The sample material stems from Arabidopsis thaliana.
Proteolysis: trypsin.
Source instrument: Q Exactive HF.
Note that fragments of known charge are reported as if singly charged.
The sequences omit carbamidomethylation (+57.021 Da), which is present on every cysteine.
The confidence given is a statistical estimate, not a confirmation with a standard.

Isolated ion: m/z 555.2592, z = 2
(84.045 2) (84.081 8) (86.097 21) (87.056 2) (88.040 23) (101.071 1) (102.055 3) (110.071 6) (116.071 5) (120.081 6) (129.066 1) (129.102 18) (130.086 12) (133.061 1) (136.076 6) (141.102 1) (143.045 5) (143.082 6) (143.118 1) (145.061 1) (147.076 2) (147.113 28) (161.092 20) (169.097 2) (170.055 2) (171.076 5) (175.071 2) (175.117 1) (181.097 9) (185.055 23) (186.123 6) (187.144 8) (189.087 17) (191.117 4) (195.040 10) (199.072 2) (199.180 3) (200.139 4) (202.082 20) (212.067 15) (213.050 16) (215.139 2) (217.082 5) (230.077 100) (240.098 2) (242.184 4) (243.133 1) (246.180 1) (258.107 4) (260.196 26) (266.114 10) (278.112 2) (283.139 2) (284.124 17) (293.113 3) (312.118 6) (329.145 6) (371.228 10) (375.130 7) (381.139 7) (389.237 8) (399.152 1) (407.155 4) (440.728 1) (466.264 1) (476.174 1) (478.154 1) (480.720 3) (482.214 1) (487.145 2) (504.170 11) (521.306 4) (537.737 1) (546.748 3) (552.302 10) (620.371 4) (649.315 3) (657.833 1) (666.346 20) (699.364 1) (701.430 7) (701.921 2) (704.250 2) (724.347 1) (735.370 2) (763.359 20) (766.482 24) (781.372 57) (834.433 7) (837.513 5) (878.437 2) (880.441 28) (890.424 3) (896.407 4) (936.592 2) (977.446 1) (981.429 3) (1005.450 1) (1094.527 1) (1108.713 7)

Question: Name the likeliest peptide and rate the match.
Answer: DNVS(+27.99)NYELK (90%)

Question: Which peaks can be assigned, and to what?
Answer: E-H2O immonium 84.045; K-NH3 immonium 84.081; L/I immonium 86.097; N immonium 87.056; a1 88.040; E immonium 102.055; y1-H2O 129.102; y1-NH3 130.086; Y immonium 136.076; y1 147.113; a2 202.082; b2-H2O 212.067; b2-NH3 213.050; int(EL-CO) 215.139; b2 230.077; y2-H2O 242.184; int(EL) 243.133; y2 260.196; int(NY) 278.112; int(YE) 293.113; b3-NH3 312.118; b3 329.145; y3-H2O 371.228; y3 389.237; int(NYE) 407.155; y7²⁺ 440.728; parent-NH3²⁺ 546.748; y4 552.302; y5-NH3 649.315; y5 666.346; b6-NH3 704.250; y6-H2O 763.359; y6 781.372; y7 880.441

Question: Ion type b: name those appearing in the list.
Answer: b2 and b3.

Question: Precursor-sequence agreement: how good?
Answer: The calculated m/z is 555.2591, so the error is +0.2 ppm.

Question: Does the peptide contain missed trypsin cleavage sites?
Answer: No.

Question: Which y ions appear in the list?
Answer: y1, y2, y3, y4, y5, y6 and y7.